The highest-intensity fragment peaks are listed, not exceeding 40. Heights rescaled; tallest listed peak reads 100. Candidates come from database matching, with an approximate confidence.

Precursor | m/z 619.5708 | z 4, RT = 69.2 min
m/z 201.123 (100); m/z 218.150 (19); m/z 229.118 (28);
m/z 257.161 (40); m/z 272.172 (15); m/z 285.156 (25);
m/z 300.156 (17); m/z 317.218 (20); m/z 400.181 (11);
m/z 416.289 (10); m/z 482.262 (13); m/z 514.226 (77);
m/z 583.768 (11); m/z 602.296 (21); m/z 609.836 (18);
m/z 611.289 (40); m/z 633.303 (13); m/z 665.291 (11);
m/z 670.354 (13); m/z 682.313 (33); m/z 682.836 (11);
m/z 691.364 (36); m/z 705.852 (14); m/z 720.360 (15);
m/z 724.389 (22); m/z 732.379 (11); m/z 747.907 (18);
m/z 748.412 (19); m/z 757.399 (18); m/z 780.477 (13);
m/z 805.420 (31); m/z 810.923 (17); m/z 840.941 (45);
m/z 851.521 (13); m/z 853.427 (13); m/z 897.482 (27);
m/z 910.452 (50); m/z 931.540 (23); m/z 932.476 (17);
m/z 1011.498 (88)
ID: (+57.02)-NIDNPAIADIYTEHAHQVVVAK
Reliability: 0.70
Other possibilities: none found
Measured neutral mass: 2474.254 Da
Fragment ions: y2 +AK (218.150) | y3 +V (317.218) | y4 +V (416.289) | y7 +HQV (780.477) | y8 +A (851.521) | y11²⁺ +TEH (609.836) | y12²⁺ +Y (691.364) | y13²⁺ +I (747.907) | y14²⁺ +D (805.420) | y15²⁺ +A (840.941) | y16²⁺ +I (897.482) | b2 +(+57.02)-NI (285.156) | b3 +D (400.181) | b4 +N (514.226) | b6 +PA (682.313) | b19³⁺ (720.360) | y2-NH3 (201.123) | b6-NH3 (665.291) | a2 (257.161) | int. ID (229.118) | int. IAD (300.156) | y13²⁺ isotope (748.412)

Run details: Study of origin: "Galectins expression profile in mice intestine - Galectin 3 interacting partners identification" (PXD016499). The sample comes from Mus musculus. Sample details: strain: C57BL/6; material: jejunum enterocytes. Peptides were produced with trypsin as the protease. Peptide fragmentation: HCD.